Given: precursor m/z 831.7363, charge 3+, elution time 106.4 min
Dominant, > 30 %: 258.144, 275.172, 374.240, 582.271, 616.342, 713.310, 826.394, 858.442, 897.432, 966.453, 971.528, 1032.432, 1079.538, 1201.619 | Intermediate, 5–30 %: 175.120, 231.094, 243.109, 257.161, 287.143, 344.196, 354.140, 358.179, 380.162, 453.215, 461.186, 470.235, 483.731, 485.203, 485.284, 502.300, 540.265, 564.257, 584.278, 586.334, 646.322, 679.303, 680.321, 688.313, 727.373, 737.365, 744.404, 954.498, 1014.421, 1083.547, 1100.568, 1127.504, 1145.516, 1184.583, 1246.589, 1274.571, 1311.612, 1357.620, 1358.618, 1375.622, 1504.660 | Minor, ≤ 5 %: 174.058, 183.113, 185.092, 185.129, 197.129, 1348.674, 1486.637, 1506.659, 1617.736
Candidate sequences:
- [Acetyl]-MIASH[Oxidation]M[Oxidation]IACLFTELNQNQVQK 55%
- [Acetyl]-M[Oxidation]IASHM[Oxidation]IACLFTELNQNQVQK 45%
The site of the modification is ambiguous.
Protein: Hexokinase-2 (Hk2, O08528); Protein positions: 1-21; Species: Mus musculus; Measured neutral mass: 2492.187 Da
Peak identities (best match): y2 = 275.172 | y3 = 374.240 | y4 = 502.300 | y5 = 616.342 | y6 = 744.404 | y7 = 858.442 | y8 = 971.528 | y9 = 1100.568 | y10 = 1201.619 | b1 = 174.058 | b2 = 287.143 | b3 = 358.179 | b9 = 1032.432 | b10 = 1145.516 | y2-H2O = 257.161 | y2-NH3 = 258.144 | y6-NH3 = 727.373 | y8-NH3 = 954.498 | y9-NH3 = 1083.547 | y10-NH3 = 1184.583 | b9-H2O = 1014.421 | b10-H2O = 1127.504 | b10-H2O++ = 564.257 | b11-H2O = 1274.571 | b12-H2O = 1375.622 | b12-H2O++ = 688.313 | b13-H2O = 1504.660 | b14-H2O = 1617.736 | internal IA = 185.129 | internal NQ = 243.109 | internal LNQN = 470.235

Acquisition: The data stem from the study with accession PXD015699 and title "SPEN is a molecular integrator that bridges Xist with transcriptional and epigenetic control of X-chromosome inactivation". This sample is of Mus musculus origin. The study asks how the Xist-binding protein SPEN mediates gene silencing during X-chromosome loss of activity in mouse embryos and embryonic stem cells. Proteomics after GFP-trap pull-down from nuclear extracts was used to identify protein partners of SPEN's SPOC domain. Conditions of this sample: material: nuclear extract; extract: GFP-trap immunoprecipitate. Digest: trypsin. Instrument used: Q Exactive HF-X. Fragmentation used: HCD.